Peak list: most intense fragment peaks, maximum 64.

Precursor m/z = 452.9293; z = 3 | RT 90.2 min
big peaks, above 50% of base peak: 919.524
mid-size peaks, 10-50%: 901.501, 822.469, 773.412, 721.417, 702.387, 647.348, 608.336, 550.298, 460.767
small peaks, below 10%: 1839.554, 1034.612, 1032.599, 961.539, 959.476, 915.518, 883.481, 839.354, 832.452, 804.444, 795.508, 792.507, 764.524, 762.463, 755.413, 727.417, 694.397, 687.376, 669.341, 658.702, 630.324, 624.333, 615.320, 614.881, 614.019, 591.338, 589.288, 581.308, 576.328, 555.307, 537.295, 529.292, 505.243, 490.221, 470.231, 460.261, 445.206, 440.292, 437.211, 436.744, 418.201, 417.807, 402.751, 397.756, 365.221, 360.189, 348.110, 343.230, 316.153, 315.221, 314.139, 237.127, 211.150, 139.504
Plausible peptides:
* NIPIPTLKDFAK	0.99
Modifications: none; Elemental formula: C64H105N15O17; Calculated mass: 1355.7813 Da; Protein: Tropomodulin-3 (TMOD3, Q9NYL9); Position in protein: 210-221; Neutral mass: 1355.766 Da; Order taken from the database: N1-P3, K8-D9, F10-K12
Fragment assignments: TLK internal = 343.230, y3 = 365.221, y8(2+) = 460.261, PTLKD internal = 555.307, y5 = 608.336, y6 = 721.417, y7-18 = 804.444, y7 = 822.469, y8-18 = 901.501, y8 = 919.524, y9 = 1032.599

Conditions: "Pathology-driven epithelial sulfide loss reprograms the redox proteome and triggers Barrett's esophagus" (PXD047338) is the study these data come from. The sample material stems from Homo sapiens. Recorded for this sample: material: esophageal biopsy. The protein sample was treated with trypsin for digestion. Data acquired on timsTOF Pro 2.